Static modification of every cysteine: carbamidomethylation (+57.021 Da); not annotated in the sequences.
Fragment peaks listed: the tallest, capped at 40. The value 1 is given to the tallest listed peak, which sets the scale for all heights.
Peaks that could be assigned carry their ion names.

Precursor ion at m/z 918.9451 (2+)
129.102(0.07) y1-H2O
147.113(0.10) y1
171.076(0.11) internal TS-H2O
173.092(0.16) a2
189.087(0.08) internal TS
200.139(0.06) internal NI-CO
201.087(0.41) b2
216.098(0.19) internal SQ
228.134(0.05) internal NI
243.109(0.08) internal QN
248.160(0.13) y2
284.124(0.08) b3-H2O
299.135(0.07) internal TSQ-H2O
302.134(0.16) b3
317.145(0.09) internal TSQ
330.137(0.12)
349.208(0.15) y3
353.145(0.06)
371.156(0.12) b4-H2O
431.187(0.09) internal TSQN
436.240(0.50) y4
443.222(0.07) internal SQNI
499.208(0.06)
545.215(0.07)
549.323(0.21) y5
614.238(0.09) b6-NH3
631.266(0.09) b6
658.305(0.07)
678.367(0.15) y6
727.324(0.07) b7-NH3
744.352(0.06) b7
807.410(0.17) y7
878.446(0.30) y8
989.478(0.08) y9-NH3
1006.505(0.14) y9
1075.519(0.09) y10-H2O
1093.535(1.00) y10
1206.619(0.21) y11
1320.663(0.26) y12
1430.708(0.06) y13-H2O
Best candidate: AETSQNISQAEEISTTK
P(correct): 0.99
Next best: none
Modified residues: none | Formula: C74H125N21O33 | Calculated mass: 1835.8749 Da | Share of listed intensity explained: 94%

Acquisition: Species listed for the study: Spodoptera frugiperda and Trichoplusia ni. Proteins were digested with trypsin. Fragments with a clear isotope pattern were recalculated as singly charged ions.